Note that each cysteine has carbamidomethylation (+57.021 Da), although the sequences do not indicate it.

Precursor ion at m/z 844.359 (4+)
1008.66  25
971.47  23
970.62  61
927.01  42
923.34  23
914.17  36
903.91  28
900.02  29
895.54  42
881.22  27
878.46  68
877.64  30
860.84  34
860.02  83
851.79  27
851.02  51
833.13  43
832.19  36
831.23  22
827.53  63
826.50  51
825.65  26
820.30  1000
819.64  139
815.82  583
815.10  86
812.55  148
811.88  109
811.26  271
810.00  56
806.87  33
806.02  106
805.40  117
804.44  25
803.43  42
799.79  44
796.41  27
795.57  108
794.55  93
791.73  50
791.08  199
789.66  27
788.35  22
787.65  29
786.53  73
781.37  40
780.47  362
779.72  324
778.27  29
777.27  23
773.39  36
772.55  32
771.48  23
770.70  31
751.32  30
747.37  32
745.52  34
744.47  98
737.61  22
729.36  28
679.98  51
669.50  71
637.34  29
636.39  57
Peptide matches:
#1 T(+79.97)PSELHNDNFSLS(+79.97)TIAEGSHPNDDPSAPHK [outside chance]
#2 T(+79.97)PSELHNDNFSLST(+79.97)IAEGSHPNDDPSAPHK [outside chance]
#3 T(+79.97)PSELHNDNFS(+79.97)LSTIAEGSHPNDDPSAPHK [outside chance]
#4 TPS(+79.97)ELHNDNFSLS(+79.97)TIAEGSHPNDDPSAPHK [outside chance]
The site of the modification is ambiguous.
Precursor neutral mass: 3373.407 Da
Marked peaks, assuming the first: y6 = 636.39 | y7 = 751.32 | y14++ = 744.47 | y15++ = 779.72 | b15-H3PO4++ = 860.02 | parent-H3PO4++++ = 820.30 | y6 isotope = 637.34

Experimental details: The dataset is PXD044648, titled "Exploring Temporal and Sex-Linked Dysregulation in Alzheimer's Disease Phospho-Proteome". Taxon: Mus musculus. Global hippocampal phosphoproteome profiling of the 5XFAD familial Alzheimer's disease mouse model versus wild-type mice across three ages (three, six and nine months) with equal numbers of males and females. These runs belong to the nine-month time point. Sample conditions: material: hippocampus; time: 9 months of age; extract: TiO2-enriched phosphopeptides. Cleaved with trypsin. Tandem mass spectra were obtained on LTQ Orbitrap Elite by means of CID fragmentation. MS2 resolution: low (0.5 m/z tolerance).